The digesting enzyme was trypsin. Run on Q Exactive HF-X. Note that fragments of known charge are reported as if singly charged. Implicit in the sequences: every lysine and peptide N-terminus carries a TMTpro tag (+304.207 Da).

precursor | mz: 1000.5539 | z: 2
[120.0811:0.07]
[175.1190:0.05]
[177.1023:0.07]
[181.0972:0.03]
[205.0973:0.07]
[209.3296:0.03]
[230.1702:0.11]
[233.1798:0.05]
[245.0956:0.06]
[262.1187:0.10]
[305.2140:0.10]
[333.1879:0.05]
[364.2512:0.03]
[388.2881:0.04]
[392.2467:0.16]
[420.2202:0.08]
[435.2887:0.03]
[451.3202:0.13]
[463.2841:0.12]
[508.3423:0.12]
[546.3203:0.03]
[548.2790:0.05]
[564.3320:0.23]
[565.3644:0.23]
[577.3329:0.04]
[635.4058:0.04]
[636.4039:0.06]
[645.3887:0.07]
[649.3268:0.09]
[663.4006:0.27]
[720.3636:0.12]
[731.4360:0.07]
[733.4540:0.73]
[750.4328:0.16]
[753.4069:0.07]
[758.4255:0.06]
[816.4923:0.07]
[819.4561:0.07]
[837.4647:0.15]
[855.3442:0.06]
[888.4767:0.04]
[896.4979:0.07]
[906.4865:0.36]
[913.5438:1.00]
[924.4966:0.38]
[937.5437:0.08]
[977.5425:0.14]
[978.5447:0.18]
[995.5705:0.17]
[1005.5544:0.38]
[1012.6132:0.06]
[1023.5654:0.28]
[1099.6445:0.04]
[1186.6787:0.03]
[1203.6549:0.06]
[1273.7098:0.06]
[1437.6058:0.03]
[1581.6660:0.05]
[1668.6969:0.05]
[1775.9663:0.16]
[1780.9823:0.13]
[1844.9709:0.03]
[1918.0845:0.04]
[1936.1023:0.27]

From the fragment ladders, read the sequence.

From precursor m/z 1000.5539 and charge 2+, the neutral mass comes to 1999.093 Da.

From the C-terminus, the y series, with water plus one proton (19.018) as its origin:
y1 451.3202: +432.3024 = K(+304.21)
y2 508.3423: +57.0221 = G
y3 565.3644: +57.0221 = G
y4 636.4039: +71.0395 = A
y5 733.4540: +97.0501 = P
y7 977.5425: +244.0885 = a gap consistent with D + E, or M(+15.99) + P
Interval from the last y ion to the full peptide (MH+): 1022.56 = an open gap

b series from the N-terminal end, starting value H+ (1.007):
b1 392.2467: +391.2394 = S with the terminal +304.21
b2 463.2841: +71.0374 = A
b3 564.3320: +101.0479 = T
b4 663.4006: +99.0686 = V
b5 750.4328: +87.0322 = S
b6 837.4647: +87.0319 = S
b7 924.4966: +87.0319 = S
b8 1023.5654: +99.0688 = V

Putting the steps together: SATVSSSV(244.0885 Da)PAGGK. This is not a full sequence.

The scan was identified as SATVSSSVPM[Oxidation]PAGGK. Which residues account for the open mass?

Gap 244.0885 -> PM[Oxidation] (244.088)
The whole peptide comes to 1999.091 Da, against 1999.093 measured.

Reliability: 99%
Labelled peaks: [(245.0956, "internal PM[Oxidation]"), (305.2140, "cleaved tag"), (364.2512, "a1"), (392.2467, "b1"), (435.2887, "a2"), (451.3202, "y1"), (463.2841, "b2"), (508.3423, "y2"), (546.3203, "b3-H2O"), (564.3320, "b3"), (565.3644, "y3"), (635.4058, "a4"), (636.4039, "y4"), (645.3887, "b4-H2O"), (663.4006, "b4"), (733.4540, "y5"), (750.4328, "b5"), (816.4923, "y6-CH4SO"), (819.4561, "b6-H2O"), (837.4647, "b6"), (896.4979, "a7"), (906.4865, "b7-H2O"), (913.5438, "y7-CH4SO"), (924.4966, "b7"), (977.5425, "y7"), (995.5705, "a8"), (1005.5544, "b8-H2O"), (1012.6132, "y8-CH4SO"), (1023.5654, "b8"), (1099.6445, "y9-CH4SO"), (1186.6787, "y10-CH4SO"), (1203.6549, "b10-CH4SO"), (1273.7098, "y11-CH4SO")]